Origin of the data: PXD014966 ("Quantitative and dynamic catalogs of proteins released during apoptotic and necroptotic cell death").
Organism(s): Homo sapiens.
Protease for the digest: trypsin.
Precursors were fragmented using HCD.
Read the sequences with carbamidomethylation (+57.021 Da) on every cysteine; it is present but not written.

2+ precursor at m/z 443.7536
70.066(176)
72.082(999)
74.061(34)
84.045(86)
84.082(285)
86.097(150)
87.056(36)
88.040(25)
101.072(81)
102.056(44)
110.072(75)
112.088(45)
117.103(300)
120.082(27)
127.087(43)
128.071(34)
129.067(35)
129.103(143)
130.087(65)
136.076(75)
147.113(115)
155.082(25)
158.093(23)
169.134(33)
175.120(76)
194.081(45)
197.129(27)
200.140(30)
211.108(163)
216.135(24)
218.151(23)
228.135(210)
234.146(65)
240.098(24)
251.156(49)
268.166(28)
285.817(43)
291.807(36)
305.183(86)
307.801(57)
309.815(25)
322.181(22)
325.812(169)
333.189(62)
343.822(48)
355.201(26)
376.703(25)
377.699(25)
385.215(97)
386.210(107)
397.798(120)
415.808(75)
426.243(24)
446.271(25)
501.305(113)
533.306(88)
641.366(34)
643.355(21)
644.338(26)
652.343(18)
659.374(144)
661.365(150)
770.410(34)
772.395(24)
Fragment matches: 147.113 [y1], 234.146 [y2], 305.183 [y3], 501.305 [y5], 251.156 [y5^2], 659.374 [y7], 228.135 [b2], 129.103 [y1-H2O], 130.087 [y1-NH3], 216.135 [y2-H2O], 641.366 [y7-H2O], 770.410 [y8-NH3], 385.215 [y8-H2O^2], 211.108 [b2-NH3], 200.140 [a2], 169.134 [int PV-CO], 197.129 [int PV], 268.166 [int PVA], 355.201 [int GTPV], 70.066 [imm(P)], 72.082 [imm(V)], 74.061 [imm(T)], 84.045 [imm(Q-NH3)], 84.082 [imm(K-NH3)], 101.072 [imm(Q)]
Candidate: VQGTPVASK, 0.99
PTMs: none | Molecular formula: C38H67N11O13 | Calculated monoisotopic mass: 885.4920 Da | Precursor error: +0.8 ppm | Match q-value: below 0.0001 | Protein's organism: Homo sapiens | Residues the ladder does not order: V1-Q2, G3-T4, P5-V6